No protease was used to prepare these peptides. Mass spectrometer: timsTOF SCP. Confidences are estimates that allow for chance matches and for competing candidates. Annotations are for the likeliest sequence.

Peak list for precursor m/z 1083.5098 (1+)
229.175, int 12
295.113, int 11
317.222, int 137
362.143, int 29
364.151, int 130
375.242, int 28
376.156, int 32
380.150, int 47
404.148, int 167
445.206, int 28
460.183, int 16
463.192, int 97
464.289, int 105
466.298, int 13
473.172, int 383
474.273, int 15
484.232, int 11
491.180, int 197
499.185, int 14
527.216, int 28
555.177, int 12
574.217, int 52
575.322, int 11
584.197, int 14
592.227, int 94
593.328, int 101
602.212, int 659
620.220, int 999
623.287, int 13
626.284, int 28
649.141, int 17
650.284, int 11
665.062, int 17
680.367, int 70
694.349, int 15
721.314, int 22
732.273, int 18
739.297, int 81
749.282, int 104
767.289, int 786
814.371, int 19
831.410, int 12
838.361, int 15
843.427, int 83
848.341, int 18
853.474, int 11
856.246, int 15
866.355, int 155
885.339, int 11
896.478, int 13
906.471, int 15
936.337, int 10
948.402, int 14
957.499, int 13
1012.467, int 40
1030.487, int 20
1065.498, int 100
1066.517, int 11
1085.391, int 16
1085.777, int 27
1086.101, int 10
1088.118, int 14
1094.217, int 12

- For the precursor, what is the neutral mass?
  M = (m/z − 1.00728) × 1 = 1082.503 Da.

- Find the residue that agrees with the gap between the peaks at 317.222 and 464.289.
  The separation is 147.067, consistent with phenylalanine (F) at residue mass 147.068.

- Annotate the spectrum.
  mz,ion
317.222,y3
364.151,SEF internal
375.242,FVK internal
376.156,a3
380.150,EYS internal
404.148,b3
464.289,y4
473.172,b4-H2O
491.180,b4
527.216,YSEF internal
575.322,y5-H2O
592.227,a5
593.328,y5
602.212,b5-H2O
620.220,b5
680.367,y6
739.297,a6
749.282,b6-H2O
767.289,b6
838.361,a7
843.427,y7
848.341,b7-H2O
866.355,b7
1065.498,p-H2O
1066.517,p-H2O 13C

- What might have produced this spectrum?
  (-17.03)-QEYSEFVKA
Estimated probability: 0.99